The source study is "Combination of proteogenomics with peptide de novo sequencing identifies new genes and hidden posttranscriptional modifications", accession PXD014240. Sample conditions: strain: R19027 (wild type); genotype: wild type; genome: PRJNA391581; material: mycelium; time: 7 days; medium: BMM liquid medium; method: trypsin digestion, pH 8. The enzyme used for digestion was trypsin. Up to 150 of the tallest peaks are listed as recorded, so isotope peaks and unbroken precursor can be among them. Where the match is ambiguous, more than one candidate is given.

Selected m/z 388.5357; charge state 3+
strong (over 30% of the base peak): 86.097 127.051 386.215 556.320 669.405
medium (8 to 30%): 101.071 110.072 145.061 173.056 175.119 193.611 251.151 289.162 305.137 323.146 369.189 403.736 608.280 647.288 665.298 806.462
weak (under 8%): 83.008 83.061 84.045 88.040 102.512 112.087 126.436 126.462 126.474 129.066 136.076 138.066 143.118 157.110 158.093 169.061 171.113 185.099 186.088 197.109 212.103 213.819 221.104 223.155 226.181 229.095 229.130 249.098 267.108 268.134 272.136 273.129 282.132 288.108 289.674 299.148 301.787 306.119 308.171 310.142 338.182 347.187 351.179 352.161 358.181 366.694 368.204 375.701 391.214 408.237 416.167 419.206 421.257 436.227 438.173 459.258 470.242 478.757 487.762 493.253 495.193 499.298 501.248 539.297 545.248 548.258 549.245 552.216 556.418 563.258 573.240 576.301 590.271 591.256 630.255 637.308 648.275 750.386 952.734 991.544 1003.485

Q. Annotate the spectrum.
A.
y1 175.12
y2 289.16
y3 386.22
y3^2 193.61
y4 499.30
y5 556.32
y6 669.41
y7 806.46
y7^2 403.74
y9 991.54
b2 173.06
b5 495.19
b6 608.28
b7 665.30
y1-18 157.11
y1-17 158.09
y2-17 272.14
y3-18 368.20
y3-17 369.19
y3-17^2 185.10
y5-17 539.30
y9-17^2 487.76
b6-18 590.27
b6-17 591.26
b7-18 647.29
b7-17 648.28
a2 145.06
a7 637.31
internal LG-28 143.12
internal LG 171.11
internal GQ 186.09
internal PN 212.10
internal HL-28 223.16
internal HL 251.15
internal HLG 308.17
internal GQH 323.15
internal HLGL 421.26
internal GQHL 436.23
internal DGQH 438.17
immonium Q-17 84.05
immonium L/I 86.10
immonium D 88.04
immonium Q 101.07
immonium H 110.07
immonium R-17 112.09

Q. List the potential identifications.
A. GDGQHLGLPNR
Assignment confidence: almost certain, 99%